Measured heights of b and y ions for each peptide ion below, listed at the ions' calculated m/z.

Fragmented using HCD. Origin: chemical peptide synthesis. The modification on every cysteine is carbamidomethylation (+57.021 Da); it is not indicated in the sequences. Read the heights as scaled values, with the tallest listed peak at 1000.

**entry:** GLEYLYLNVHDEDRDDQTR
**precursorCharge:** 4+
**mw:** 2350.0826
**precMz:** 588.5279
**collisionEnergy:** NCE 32
mass/charge;int;Annotation
171.113;496;b2
175.119;113;y1
300.155;191;b3
395.694;98;y6(2+)
404.225;240;y3
429.517;109;y10(3+)
453.207;38;y7(2+)
462.540;32;y11(3+)
500.554;136;y12(3+)
517.729;126;y8(2+)
519.252;135;y4
538.249;309;y13(3+)
575.242;160;y9(2+)
592.603;348;y14(3+)
630.298;168;y15(3+)
643.771;505;y10(2+)
684.652;43;y16(3+)
693.306;285;y11(2+)
750.327;967;y12(2+)
790.380;41;y6
806.869;867;y13(2+)
888.401;1000;y14(2+)
944.943;196;y15(2+)

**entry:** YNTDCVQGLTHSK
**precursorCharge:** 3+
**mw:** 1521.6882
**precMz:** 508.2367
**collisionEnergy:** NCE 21
mass/charge;int;Annotation
147.113;17;y1
234.145;35;y2
278.114;259;b2
293.171;8;y5(2+)
321.682;38;y6(2+)
371.204;25;y3
379.161;24;b3
385.711;62;y7(2+)
435.246;23;y8(2+)
472.251;81;y4
494.188;25;b4
515.261;100;y9(2+)
572.774;124;y10(2+)
585.336;30;y5
623.298;1000;y11(2+)
642.357;311;y6
645.283;18;b11(2+)
654.219;97;b5
680.320;464;y12(2+)
688.799;6;b12(2+)
753.287;35;b6
770.416;104;y7
869.484;6;y8
938.367;14;b8
1029.515;7;y9
1144.542;6;y10

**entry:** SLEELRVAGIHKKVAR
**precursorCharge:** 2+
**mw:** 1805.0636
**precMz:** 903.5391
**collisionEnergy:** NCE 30
mass/charge;int;Annotation
175.119;447;y1
246.156;53;y2
345.224;59;y3
459.209;77;b4
473.319;63;y4
617.896;68;y11(2+)
667.383;146;b12(2+)
674.438;1000;y12(2+)
728.394;115;b6
731.430;186;b13(2+)
738.473;70;y6
738.960;479;y13(2+)
780.965;136;b14(2+)
816.483;219;b15(2+)
908.579;116;y8
979.616;224;y9
1078.684;201;y10
1205.664;77;b11
1333.759;74;b12
1631.959;84;b15

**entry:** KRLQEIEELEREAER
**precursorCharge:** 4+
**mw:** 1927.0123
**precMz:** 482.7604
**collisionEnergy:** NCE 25
mass/charge;int;Annotation
175.119;62;y1
328.198;95;b5(2+)
330.675;47;y5(2+)
375.199;22;y3
384.740;158;b6(2+)
395.196;42;y6(2+)
425.218;48;y10(3+)
449.261;76;b7(2+)
451.738;154;y7(2+)
475.600;25;b11(3+)
513.783;47;b8(2+)
516.259;397;y8(2+)
570.325;22;b9(2+)
580.781;1000;y9(2+)
585.307;58;b14(3+)
600.646;92;y14(3+)
634.846;24;b10(2+)
637.323;276;y10(2+)
655.389;50;b5
701.844;124;y11(2+)

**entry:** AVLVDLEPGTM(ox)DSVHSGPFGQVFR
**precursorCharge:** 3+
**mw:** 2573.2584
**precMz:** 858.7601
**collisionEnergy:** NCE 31
mass/charge;int;Annotation
171.113;286;b2
175.119;161;y1
284.197;392;b3
566.288;82;y10(2+)
850.457;211;y7
869.404;81;y16(2+)
907.478;134;y8
917.931;1000;y17(2+)
994.510;259;y9
1038.994;84;y19(2+)
1096.507;100;y20(2+)
1131.569;312;y10
1202.584;71;y22(2+)
1317.670;140;y12

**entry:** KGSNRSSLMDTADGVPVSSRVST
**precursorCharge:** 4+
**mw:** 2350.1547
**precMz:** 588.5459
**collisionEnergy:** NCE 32
mass/charge;int;Annotation
104.052;15;M immonium
120.066;43;y1
137.081;3;b3(2+)
186.124;10;b2
207.098;13;y2
387.199;10;b4
393.193;5;b11(3+)
415.728;16;b8(2+)
416.730;1000;y8(2+)
455.214;16;b13(3+)
462.267;11;y4
481.248;57;b9(2+)
538.761;164;b10(2+)
543.300;7;b5
549.299;65;y5
589.285;279;b11(2+)
624.804;179;b12(2+)
630.332;8;b6
636.331;700;y6
682.317;183;b13(2+)
682.673;9;b20(3+)
710.828;815;b14(2+)
715.695;7;b21(3+)
717.364;26;b7
735.400;236;y7
760.362;302;b15(2+)
761.364;97;y15(2+)
830.448;28;b8
832.452;717;y8
961.488;26;b9
1076.515;30;b10
1177.563;8;b11